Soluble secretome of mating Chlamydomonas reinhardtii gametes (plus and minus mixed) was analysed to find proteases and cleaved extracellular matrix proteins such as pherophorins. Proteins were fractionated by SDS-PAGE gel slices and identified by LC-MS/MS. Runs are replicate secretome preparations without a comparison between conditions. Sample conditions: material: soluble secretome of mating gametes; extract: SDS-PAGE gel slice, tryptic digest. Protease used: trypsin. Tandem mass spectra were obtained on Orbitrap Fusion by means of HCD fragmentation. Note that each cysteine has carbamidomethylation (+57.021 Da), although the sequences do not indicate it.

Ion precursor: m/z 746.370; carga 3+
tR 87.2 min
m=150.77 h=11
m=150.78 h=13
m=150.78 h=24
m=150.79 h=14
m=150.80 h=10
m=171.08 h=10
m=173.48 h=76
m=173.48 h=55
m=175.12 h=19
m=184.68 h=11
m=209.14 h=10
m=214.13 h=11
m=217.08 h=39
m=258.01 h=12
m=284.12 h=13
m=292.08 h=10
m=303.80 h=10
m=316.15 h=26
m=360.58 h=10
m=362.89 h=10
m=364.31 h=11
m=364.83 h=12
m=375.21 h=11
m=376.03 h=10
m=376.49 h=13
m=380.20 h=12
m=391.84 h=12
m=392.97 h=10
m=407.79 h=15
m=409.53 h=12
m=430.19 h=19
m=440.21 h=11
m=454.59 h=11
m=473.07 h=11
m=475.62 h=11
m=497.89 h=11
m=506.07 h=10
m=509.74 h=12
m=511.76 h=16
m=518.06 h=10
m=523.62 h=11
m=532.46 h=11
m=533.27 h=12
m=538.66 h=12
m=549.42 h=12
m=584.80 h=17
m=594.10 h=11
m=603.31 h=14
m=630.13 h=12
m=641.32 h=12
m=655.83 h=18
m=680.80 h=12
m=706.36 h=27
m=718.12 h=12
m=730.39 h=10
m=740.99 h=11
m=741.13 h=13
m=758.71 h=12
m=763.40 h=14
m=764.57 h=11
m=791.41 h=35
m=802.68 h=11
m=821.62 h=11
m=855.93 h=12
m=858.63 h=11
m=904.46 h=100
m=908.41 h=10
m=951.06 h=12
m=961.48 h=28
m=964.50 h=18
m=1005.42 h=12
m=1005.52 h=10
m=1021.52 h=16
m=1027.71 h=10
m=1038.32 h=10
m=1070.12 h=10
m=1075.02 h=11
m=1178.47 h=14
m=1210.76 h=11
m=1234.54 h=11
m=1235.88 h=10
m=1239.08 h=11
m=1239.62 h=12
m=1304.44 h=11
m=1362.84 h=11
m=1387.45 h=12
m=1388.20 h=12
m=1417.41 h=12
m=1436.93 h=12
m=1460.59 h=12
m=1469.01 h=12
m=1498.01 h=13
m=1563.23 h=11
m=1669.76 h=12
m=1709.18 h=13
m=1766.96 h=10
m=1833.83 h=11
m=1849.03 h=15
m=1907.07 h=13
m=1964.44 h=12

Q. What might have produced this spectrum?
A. TDVNPEGLTAAFGPHAQAVADR - 0.99

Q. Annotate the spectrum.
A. 175.12 y1 | 217.08 b2 | 284.12 internal PEG | 316.15 b3 | 430.19 b4 | 584.80 y11^2+ | 641.32 y19^3+ | 655.83 y13^2+ | 706.36 y14^2+ | 730.39 y7 | 791.41 y16^2+ | 855.93 y17^2+ | 904.46 y18^2+ | 961.48 y19^2+ | 964.50 y9 | 1021.52 y10 | 1239.62 y12